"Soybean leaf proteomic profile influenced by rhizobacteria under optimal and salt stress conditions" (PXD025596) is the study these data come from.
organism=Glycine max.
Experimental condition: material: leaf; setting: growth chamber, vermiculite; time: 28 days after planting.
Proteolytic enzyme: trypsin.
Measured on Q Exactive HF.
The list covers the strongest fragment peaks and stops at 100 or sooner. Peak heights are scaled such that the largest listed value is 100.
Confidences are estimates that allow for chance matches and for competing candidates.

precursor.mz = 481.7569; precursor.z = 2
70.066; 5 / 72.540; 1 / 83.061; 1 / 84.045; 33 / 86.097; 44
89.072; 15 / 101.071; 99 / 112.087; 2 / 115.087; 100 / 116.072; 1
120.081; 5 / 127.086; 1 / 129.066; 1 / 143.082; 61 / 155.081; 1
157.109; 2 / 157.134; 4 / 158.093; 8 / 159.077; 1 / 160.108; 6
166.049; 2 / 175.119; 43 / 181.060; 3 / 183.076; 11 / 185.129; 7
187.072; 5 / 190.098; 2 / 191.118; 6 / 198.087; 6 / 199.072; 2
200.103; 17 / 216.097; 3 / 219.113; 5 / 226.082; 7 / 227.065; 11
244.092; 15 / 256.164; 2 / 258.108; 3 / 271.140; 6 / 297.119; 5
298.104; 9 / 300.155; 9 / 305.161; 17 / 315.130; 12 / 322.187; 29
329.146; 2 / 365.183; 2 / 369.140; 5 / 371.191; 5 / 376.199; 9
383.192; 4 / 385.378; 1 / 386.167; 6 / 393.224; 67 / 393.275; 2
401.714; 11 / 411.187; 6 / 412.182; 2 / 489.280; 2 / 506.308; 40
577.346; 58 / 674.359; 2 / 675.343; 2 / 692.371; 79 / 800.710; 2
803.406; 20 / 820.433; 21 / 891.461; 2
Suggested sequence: AAQDALAFR (99%)
Theoretical neutral mass: 961.4981 Da
Precursor mass error: +1.2 ppm
Explained intensity: 88%
Source protein: Fructose-bisphosphate aldolase (LOC100775844, I1LPX6)
Position in protein: 358-366
Order not shown by the fragments: none
Assignments: [(84.045, "immonium Q-NH3"), (86.097, "immonium L/I"), (101.071, "immonium Q"), (112.087, "immonium R-NH3"), (115.087, "a2"), (120.081, "immonium F"), (143.082, "b2"), (157.109, "y1-H2O"), (157.134, "internal AL-CO"), (158.093, "y1-NH3"), (159.077, "internal DA-CO"), (175.119, "y1"), (185.129, "internal AL"), (187.072, "internal DA"), (191.118, "internal AF-CO"), (200.103, "internal AQ"), (216.097, "internal QD-CO"), (219.113, "internal AF"), (244.092, "internal QD"), (256.164, "internal ALA"), (271.140, "b3"), (300.155, "internal DAL"), (305.161, "y2-NH3"), (315.130, "internal AQD"), (322.187, "y2"), (369.140, "b4-NH3"), (371.191, "internal DALA"), (376.199, "y3-NH3"), (386.167, "b4"), (393.224, "y3"), (401.714, "y7-H2O++"), (489.280, "y4-NH3"), (506.308, "y4"), (577.346, "y5"), (674.359, "y6-H2O"), (675.343, "y6-NH3"), (692.371, "y6"), (803.406, "y7-NH3"), (820.433, "y7"), (891.461, "y8")]